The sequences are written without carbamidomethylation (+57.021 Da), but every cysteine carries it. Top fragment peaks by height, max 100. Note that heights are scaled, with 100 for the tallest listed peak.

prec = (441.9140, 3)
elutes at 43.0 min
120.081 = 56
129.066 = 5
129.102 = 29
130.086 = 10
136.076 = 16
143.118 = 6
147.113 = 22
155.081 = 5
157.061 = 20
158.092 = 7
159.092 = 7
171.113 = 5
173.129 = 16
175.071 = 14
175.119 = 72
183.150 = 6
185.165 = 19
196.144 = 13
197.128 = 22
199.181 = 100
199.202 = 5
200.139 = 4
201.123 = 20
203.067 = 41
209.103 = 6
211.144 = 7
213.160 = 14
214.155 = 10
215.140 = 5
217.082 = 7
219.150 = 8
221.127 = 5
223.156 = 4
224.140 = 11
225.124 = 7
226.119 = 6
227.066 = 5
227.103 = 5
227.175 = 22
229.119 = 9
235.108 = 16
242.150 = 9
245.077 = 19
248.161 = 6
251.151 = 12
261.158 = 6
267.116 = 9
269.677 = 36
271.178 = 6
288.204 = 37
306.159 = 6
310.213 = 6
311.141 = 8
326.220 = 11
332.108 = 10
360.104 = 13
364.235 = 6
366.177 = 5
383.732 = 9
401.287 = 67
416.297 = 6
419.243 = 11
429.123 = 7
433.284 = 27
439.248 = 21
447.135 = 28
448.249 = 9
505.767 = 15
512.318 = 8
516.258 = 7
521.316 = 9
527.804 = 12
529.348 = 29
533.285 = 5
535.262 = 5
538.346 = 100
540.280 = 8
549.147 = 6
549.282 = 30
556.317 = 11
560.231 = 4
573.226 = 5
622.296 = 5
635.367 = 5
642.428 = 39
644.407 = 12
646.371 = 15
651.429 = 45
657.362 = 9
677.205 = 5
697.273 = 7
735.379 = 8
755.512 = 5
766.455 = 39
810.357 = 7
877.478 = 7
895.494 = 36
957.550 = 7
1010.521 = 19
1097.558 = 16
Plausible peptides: no peptide assigned
Measured neutral mass: 1322.720 Da

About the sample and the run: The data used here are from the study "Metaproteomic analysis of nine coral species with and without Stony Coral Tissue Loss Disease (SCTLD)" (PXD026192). Experimental condition: organism: Meandrina meandrites; material: coral nubbin (tissue with skeleton). Protease for the digest: trypsin. Acquisition instrument: Orbitrap Fusion Lumos.